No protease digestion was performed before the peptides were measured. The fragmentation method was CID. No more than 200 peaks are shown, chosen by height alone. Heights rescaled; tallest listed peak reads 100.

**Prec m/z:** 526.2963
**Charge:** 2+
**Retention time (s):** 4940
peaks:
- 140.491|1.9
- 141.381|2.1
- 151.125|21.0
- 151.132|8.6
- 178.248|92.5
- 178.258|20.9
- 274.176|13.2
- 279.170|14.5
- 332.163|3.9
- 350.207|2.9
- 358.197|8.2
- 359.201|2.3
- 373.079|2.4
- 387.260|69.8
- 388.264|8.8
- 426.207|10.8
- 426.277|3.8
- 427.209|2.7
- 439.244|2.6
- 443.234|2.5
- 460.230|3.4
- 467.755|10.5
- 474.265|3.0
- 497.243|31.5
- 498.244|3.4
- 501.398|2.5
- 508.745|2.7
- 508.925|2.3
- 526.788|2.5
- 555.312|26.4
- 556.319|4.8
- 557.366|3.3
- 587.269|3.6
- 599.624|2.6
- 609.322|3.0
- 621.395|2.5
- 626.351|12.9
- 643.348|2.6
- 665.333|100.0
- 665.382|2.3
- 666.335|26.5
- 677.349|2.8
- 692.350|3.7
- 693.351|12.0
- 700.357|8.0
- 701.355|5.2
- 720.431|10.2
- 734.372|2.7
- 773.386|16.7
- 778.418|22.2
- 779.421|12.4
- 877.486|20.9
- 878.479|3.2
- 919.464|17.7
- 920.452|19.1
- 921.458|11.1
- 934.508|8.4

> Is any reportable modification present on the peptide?
Yes, modified as follows: oxidation on M2.

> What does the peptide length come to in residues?
Number of residues: 10.

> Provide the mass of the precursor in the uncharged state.
From (m/z − 1.00728) × 2 we get 1050.578 Da.

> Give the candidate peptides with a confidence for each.
1. AM(ox)IYGLIVGV 99%

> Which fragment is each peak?
274.18 y3+, 387.26 y4+, 557.37 y6+, 720.43 y7+, 332.16 b3+, 665.33 b6+, 778.42 b7+, 877.49 b8+, 934.51 b9+, 388.26 y4+ 13C, 666.34 b6+ 13C, 779.42 b7+ 13C

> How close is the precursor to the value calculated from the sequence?
The calculated value is m/z 526.2965, and the resulting error is -0.3 ppm.